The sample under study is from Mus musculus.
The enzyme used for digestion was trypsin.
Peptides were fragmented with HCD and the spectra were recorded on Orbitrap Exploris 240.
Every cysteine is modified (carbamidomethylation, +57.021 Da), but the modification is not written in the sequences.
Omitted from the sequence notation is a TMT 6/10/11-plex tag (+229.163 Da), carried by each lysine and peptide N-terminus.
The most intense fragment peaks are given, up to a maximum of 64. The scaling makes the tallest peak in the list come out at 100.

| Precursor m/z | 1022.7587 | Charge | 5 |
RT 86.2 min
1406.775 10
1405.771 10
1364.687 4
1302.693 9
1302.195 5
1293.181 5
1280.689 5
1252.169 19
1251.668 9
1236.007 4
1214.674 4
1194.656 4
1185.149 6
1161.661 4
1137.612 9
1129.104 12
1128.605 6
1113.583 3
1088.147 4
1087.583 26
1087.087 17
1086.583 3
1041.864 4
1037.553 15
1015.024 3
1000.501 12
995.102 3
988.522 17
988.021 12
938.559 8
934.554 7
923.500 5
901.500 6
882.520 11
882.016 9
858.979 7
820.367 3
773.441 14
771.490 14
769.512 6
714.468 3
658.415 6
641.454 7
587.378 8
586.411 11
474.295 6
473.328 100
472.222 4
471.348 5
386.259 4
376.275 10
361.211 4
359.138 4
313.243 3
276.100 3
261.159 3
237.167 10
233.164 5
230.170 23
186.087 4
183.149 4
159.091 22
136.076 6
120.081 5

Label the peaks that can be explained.
376.275 y1, 473.328 y2, 237.167 y2^2, 586.411 y3, 714.468 y4, 771.490 y5, 934.554 y6, 1405.771 y10, 882.016 y11^2, 938.559 y12^2, 995.102 y13^2, 361.211 b1, 474.295 b2, 587.378 b3, 658.415 b4, 773.441 b5, 901.500 b6, 1086.583 b8, 858.979 b11^2, 923.500 b12^2, 988.021 b13^2, 1037.553 b14^2, 1087.087 b15^2, 1137.612 b16^2, 1251.668 b18^2, 1302.195 b19^2, 1128.605 b16-H2O^2, 1129.104 b16-NH3^2, 1185.149 b17-H2O^2, 1293.181 b19-H2O^2, 186.087 internal QG, 276.100 internal M[+15.9949]Q, 359.138 internal PTC, 471.348 internal LK, 472.222 internal PTCL, 641.454 internal GLLK, 136.076 imm(Y), 159.091 imm(W), 230.170 cleaved tag, 882.520 y11^2 iso1, 988.522 b13^2 iso1, 1087.583 b15^2 iso1, 1252.169 b18^2 iso1, 1302.693 b19^2 iso1, 1406.775 y10 iso1

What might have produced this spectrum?
MLLADQGQSWKEEVVTIDTWM[+15.9949]QGLLKPTCLYGQLPK
Conf.: 0.98